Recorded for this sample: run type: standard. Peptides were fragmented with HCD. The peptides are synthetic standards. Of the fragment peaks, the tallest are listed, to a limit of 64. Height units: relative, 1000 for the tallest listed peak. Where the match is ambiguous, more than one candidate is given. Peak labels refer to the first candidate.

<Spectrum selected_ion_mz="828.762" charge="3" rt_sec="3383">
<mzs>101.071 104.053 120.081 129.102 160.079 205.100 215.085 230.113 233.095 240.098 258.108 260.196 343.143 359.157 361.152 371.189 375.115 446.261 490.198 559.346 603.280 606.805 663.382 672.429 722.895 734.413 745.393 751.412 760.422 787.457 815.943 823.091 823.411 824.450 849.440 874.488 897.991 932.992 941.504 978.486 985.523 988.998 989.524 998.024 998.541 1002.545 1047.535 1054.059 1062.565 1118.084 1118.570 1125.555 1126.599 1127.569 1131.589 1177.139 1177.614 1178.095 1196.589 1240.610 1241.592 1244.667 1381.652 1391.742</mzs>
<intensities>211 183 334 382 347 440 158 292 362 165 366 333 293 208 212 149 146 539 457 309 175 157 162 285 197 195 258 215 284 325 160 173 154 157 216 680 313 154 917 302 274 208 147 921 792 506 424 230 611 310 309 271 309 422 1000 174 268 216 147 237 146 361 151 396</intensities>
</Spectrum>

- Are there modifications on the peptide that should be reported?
  No modifications to list.

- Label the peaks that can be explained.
  260.196: y2 +LK
446.261: y4 +GE
559.346: y5 +L
672.429: y6 +L
787.457: y7 +D
874.488: y8 +S
1002.545: y9 +Q
1131.589: y10 +E
1244.667: y11 +I
1391.742: y12 +F
760.422: y13^2 +K
824.450: y14^2 +Q
897.991: y15^2 +F
941.504: y16^2 +S
1062.565: y18^2 +EL
1126.599: y19^2 +Q
233.095: b2 +MT
361.152: b3 +Q
490.198: b4 +E
603.280: b5 +L
1240.610: b10
129.102: y1-H2O
985.523: y9-NH3
751.412: y13-H2O^2
815.943: y14-NH3^2
932.992: y16-NH3^2
989.524: y17-NH3^2
1054.059: y18-NH3^2
1118.084: y19-NH3^2
215.085: b2-H2O
343.143: b3-H2O
205.100: a2
823.091: precursor-NH3^3
230.113: int(TQ)
240.098: int(QE-H2O)
258.108: int(QE)
359.157: int(TQE)
371.189: int(QEL)
101.071: imm(Q)
104.053: imm(M)
120.081: imm(F)

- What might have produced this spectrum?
  MTQELSFQKFIEQSDLLGELK - 0.99
Looks chimeric with: MTC[+57.0215]VEQDKLGQAFEDAFEVLR [z=3] - y5 663.382, y8 978.486, y9 1125.555, y10 1196.589